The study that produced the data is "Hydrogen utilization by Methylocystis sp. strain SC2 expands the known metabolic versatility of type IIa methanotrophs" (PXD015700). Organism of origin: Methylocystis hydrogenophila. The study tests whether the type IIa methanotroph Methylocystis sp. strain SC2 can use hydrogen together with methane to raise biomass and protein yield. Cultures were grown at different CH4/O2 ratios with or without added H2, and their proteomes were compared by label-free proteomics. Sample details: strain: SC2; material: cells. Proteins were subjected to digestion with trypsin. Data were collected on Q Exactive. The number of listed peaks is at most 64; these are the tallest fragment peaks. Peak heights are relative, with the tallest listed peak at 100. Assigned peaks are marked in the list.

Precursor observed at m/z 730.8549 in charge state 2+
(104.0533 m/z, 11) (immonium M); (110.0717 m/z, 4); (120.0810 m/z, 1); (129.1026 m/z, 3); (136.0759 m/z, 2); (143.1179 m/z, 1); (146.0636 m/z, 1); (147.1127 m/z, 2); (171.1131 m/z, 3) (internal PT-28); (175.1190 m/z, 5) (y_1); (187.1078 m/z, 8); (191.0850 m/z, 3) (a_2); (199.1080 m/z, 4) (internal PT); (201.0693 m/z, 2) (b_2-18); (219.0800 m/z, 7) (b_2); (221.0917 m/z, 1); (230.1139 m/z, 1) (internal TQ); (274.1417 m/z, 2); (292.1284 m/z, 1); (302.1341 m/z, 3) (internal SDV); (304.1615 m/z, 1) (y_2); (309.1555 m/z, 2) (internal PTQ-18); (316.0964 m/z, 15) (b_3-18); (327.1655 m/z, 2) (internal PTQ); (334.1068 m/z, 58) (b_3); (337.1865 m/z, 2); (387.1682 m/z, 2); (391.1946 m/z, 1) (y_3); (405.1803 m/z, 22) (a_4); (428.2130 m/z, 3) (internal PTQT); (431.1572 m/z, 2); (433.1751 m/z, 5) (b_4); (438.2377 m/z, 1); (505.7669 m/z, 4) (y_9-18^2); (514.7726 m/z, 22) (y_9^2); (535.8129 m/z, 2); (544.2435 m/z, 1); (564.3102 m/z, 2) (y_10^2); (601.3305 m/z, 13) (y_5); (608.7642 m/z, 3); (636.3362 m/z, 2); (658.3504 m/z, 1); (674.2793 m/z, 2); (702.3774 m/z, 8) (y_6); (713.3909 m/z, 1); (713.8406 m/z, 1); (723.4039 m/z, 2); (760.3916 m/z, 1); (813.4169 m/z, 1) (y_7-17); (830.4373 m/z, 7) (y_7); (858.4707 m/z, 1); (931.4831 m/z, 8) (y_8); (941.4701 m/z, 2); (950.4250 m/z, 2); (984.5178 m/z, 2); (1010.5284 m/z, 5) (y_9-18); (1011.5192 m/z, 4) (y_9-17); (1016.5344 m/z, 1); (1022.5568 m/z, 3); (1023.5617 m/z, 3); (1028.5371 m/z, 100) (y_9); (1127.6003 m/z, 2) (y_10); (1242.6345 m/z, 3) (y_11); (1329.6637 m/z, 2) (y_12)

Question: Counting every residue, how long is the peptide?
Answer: Residue count: 13.

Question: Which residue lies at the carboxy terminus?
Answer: Arginine (R)

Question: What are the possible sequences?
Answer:
- MSDVPTQTPLSER, 99%